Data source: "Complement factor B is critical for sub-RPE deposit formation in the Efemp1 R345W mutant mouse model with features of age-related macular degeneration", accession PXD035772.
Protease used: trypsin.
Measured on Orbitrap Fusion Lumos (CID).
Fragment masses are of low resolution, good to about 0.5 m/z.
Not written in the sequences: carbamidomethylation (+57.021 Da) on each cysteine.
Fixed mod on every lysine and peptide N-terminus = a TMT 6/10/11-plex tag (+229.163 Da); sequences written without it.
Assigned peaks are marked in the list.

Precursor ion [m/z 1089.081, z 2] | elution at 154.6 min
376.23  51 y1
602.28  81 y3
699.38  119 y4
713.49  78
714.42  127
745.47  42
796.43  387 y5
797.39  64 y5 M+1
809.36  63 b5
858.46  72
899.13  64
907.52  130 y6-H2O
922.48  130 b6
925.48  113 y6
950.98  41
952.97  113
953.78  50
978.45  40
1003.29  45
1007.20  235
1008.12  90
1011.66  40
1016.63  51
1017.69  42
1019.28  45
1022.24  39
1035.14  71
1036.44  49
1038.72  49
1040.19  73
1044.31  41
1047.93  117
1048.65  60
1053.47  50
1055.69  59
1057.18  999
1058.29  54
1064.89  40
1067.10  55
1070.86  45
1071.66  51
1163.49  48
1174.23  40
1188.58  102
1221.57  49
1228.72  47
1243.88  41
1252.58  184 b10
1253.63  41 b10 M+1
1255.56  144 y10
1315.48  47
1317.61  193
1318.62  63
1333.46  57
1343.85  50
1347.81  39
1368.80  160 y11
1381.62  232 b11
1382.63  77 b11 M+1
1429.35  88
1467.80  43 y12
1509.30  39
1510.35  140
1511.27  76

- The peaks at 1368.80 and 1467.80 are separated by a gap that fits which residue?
  Observed 99.00, residue mass 99.07, matched to valine (V).

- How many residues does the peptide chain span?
  Residues: 16.

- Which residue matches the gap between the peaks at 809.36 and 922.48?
  Taking the difference yields 113.12, in agreement with leucine or isoleucine (L/I), residue mass 113.08.

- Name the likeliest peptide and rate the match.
  VSM[Oxidation]FVLGTGDEPPPEK [confident]

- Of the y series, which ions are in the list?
  y1, y3, y4, y5, y6, y10, y11 and y12.

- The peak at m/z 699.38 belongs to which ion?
  m/z 699.38: y4, the last 4 residues (PPEK), charge 1+.